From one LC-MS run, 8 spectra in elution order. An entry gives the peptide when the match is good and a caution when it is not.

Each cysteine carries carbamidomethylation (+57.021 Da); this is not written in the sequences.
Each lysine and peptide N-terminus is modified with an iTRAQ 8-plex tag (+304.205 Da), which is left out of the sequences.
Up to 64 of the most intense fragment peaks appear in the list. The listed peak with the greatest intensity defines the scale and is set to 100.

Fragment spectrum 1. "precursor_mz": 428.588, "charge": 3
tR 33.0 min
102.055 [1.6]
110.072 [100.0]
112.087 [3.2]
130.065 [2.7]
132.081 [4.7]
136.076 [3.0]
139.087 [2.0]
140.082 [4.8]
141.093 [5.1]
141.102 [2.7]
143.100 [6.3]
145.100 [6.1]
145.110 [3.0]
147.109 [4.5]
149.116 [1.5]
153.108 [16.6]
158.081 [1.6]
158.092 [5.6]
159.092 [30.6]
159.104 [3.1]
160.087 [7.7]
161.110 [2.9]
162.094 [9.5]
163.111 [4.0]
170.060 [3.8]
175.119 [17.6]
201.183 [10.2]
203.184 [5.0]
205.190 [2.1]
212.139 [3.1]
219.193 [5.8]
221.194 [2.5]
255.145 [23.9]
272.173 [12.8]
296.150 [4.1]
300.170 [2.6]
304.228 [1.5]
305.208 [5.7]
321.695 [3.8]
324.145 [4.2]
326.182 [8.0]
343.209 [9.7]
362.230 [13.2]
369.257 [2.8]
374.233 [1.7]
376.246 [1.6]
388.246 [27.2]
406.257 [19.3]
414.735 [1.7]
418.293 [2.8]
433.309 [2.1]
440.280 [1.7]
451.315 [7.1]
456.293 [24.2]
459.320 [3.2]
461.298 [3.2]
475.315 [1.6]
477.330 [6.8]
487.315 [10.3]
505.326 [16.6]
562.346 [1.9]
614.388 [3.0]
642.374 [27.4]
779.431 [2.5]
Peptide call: TVHWIAPR
Posterior probability: 99%
Calculated monoisotopic mass: 1282.7453 Da
Organism: Homo sapiens
Identified fragments:
Imm-H: 110.072
Imm-W: 159.092
y5: 642.374
y4: 456.293
y2-NH3: 255.145
b1: 406.257
y1: 175.119
b2: 505.326
y2: 272.173
b2-H2O: 487.315
y3: 343.209
y3-NH3: 326.182
a2: 477.330
y1-NH3: 158.092
int(HW): 324.145
int(HW-CO): 296.150
b3++: 321.695
Imm-R-NH3: 112.087
a3: 614.388
int(WI): 300.170
y6: 779.431
b4++: 414.735

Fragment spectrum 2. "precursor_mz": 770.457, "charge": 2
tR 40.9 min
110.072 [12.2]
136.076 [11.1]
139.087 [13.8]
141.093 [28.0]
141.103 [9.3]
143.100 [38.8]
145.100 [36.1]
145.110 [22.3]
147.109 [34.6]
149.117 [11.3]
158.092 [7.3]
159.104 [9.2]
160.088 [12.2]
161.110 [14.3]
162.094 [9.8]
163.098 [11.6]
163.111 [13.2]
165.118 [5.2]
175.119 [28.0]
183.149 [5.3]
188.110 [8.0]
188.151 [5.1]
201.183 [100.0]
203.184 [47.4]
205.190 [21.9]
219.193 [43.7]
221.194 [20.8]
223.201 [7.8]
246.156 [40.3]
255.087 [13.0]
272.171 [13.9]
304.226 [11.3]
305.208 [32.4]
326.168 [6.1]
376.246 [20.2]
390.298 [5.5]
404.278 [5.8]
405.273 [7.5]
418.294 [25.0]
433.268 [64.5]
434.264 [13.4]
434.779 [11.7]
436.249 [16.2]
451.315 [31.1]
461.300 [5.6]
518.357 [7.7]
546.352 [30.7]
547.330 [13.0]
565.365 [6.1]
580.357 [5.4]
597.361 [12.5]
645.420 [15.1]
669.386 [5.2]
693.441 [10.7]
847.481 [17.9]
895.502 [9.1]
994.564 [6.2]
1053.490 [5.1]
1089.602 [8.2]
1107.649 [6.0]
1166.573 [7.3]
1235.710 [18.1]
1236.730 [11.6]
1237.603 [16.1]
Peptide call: QLVSN[Deamidated]LEK
Posterior probability: 95%
Calculated monoisotopic mass: 1538.9129 Da
Organism: Homo sapiens
Identified fragments:
b1: 433.268
whole tag: 305.208
y1: 451.315
b2: 546.352
b5: 847.481
b3: 645.420
y3: 693.441
y5: 895.502
b7: 1089.602
a2: 518.357
a1: 405.273
y6: 994.564
y7: 1107.649
y2: 580.357

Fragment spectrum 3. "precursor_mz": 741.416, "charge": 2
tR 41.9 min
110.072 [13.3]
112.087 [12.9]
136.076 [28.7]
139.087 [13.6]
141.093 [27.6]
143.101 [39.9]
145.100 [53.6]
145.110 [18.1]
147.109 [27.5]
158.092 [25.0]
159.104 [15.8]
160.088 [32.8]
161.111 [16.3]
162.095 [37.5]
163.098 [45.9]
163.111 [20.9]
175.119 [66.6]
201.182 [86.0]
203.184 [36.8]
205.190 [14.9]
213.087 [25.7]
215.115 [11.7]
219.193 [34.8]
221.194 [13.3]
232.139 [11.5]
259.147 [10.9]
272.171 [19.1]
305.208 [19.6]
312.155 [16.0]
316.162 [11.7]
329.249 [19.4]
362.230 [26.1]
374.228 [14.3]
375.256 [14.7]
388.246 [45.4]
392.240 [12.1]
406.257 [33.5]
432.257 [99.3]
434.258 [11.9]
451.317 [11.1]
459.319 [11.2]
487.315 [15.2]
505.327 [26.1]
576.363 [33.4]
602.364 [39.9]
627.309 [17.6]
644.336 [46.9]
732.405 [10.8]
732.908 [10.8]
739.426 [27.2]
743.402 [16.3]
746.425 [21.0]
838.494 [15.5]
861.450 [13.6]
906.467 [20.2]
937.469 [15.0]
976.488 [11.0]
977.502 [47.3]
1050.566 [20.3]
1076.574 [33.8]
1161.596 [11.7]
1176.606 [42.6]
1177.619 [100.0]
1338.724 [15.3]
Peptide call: TVAYVPDVTGR
Posterior probability: 99%
Calculated monoisotopic mass: 1480.8192 Da
Organism: Homo sapiens
Identified fragments:
y4: 432.257
y1: 175.119
y9: 977.502
y6: 644.336
y10: 1076.574
b1: 406.257
b3: 576.363
Imm-Y: 136.076
b4: 739.426
b2: 505.327
y1-NH3: 158.092
b7: 1050.566
y8: 906.467
y6-NH3: 627.309
y7: 743.402
int(VPD): 312.155
b5: 838.494
b2-H2O: 487.315
Imm-R-NH3: 112.087
y3-NH3: 316.162
y2-NH3: 215.115
y2: 232.139
parent-NH3++: 732.908
parent-H2O++: 732.405

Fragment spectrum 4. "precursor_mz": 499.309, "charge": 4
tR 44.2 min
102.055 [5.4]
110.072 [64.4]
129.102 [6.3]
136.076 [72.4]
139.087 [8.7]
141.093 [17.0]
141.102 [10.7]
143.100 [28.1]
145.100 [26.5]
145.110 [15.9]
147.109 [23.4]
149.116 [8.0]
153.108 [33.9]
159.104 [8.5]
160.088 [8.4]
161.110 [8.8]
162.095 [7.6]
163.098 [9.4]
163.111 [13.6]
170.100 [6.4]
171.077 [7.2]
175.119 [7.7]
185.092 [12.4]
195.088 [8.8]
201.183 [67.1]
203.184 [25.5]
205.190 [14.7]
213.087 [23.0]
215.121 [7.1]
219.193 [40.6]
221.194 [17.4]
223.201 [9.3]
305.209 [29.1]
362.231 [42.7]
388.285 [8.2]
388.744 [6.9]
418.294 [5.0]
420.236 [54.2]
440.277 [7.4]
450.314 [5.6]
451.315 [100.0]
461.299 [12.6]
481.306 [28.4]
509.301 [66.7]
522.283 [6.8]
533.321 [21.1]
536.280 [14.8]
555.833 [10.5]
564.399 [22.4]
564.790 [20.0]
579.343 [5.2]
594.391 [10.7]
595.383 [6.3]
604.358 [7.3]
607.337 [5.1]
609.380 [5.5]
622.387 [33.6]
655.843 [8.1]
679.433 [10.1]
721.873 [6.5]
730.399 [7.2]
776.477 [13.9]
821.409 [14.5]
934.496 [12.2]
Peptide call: GFIYKPDLK isolated at M+1
Posterior probability: 99%
Calculated monoisotopic mass: 1992.2176 Da
Organism: Homo sapiens
Identified fragments:
y1: 451.315
Imm-Y: 136.076
b2: 509.301
b1: 362.231
b3: 622.387
whole tag: 305.209
a2: 481.306
y2: 564.399
y4: 776.477
a3: 594.391
y3: 679.433
y4++: 388.744
b5++: 609.380

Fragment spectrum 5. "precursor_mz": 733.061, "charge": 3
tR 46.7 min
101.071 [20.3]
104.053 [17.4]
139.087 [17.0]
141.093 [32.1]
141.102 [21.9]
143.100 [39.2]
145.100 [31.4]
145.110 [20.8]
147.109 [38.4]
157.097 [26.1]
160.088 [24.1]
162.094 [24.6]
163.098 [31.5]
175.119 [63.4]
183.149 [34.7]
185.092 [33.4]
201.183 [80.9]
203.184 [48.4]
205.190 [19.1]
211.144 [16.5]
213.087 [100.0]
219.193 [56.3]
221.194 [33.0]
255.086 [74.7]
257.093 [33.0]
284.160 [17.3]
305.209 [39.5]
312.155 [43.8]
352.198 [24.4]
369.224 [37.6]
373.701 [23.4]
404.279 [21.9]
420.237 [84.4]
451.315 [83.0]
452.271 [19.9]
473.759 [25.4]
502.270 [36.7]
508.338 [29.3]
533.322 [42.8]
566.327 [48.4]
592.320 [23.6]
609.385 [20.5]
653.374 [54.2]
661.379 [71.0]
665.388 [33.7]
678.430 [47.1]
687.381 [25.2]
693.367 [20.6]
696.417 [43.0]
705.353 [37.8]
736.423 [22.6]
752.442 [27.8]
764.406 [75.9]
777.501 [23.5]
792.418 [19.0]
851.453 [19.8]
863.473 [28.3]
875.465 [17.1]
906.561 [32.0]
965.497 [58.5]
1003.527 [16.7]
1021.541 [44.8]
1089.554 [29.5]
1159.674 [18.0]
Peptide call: FNVAN[Deamidated]GGPAPDVVSDK isolated at M+1
Posterior probability: 55%
Identified fragments:
y1: 451.315
b7: 965.497
y3: 653.374
b2: 566.327
whole tag: 305.209
b3: 665.388
y4: 752.442
b4: 736.423
b5: 851.453

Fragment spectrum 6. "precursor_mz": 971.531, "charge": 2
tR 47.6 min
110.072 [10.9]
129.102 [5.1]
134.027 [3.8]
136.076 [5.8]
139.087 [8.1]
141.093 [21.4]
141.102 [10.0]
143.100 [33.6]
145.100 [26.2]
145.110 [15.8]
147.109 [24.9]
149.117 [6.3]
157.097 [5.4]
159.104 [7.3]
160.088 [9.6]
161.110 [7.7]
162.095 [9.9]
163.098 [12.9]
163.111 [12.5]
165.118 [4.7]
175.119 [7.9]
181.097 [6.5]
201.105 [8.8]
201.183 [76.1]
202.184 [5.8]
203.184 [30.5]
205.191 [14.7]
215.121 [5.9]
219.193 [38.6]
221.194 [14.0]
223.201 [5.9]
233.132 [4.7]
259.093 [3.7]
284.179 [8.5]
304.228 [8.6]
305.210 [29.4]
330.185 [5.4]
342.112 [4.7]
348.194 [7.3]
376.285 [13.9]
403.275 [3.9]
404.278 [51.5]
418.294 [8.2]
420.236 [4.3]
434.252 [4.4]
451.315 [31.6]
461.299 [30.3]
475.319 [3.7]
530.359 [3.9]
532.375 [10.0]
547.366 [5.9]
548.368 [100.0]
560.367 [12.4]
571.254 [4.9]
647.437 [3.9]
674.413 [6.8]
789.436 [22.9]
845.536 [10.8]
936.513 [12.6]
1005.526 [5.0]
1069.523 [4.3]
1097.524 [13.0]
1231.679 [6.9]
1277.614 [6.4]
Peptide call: VGVNDFCPTVPK isolated at M+1
Posterior probability: 60%
Identified fragments:
y2: 548.368
b1: 404.278
y1: 451.315
b2: 461.299
whole tag: 305.210
b5: 789.436
a1: 376.285
b6: 936.513
b3: 560.367
y5: 845.536
a3: 532.375
b4: 674.413
b9-NH3: 1277.614
y3: 647.437
y2-H2O: 530.359

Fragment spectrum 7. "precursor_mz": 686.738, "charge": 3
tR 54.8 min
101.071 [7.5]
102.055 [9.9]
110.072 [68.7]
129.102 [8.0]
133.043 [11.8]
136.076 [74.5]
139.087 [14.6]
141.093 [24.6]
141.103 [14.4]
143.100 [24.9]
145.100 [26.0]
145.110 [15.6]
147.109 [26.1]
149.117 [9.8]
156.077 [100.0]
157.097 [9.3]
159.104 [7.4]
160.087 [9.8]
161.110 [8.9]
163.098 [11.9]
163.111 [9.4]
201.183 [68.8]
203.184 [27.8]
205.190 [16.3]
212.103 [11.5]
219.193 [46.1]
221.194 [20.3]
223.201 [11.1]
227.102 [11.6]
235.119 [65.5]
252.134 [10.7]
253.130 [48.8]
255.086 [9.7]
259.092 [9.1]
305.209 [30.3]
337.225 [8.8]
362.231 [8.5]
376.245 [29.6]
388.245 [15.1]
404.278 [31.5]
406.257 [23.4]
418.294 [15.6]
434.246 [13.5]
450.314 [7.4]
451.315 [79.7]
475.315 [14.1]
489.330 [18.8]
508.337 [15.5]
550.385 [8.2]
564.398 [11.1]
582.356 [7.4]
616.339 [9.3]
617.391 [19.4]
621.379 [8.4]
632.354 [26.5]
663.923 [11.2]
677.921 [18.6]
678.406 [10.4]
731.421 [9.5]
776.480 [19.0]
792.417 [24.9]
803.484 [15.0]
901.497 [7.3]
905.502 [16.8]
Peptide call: VALEGLRPTIPPGISPH
Posterior probability: 70%
Identified fragments:
y1: 156.077
Imm-H: 110.072
y2-H2O: 235.119
y2: 253.130
b1: 404.278
b10++: 677.921
b13++: 803.484
b2: 475.315
int(PPG): 252.134
Imm-E: 102.055
b9++: 621.379

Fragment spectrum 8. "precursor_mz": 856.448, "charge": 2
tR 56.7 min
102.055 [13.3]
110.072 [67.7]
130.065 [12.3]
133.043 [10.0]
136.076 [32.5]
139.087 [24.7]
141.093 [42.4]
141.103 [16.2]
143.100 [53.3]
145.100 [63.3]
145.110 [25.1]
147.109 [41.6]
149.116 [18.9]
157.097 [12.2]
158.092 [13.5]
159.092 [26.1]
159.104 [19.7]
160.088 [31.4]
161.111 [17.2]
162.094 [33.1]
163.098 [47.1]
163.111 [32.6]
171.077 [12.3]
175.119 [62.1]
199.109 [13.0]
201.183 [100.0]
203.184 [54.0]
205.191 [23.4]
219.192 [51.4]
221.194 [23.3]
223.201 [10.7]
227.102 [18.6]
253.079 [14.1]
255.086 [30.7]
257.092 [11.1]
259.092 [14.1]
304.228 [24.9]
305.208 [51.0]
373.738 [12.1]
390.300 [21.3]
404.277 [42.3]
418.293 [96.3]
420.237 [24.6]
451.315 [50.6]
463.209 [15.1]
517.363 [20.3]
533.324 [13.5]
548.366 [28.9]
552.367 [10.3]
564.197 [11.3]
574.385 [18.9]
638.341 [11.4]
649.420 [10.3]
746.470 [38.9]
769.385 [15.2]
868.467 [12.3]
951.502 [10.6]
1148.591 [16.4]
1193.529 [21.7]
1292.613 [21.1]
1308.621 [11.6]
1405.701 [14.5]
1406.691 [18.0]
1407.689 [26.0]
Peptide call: LVGITSWGEGCAR isolated at M+2
Posterior probability: 65%
Identified fragments:
b1: 418.293
y1: 175.119
Imm-W: 159.092
y11: 1193.529
a1: 390.300
y12: 1292.613
b2: 517.363
b3: 574.385
y4: 463.209
y1-NH3: 158.092
Imm-E: 102.055
Imm-C(cam): 133.043

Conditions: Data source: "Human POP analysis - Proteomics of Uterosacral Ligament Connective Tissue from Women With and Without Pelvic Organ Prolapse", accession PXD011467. The sample derives from Homo sapiens. Experimental condition: material: uterosacral ligament connective tissue. The peptides result from digestion with trypsin. The instrument in this experiment was Q Exactive.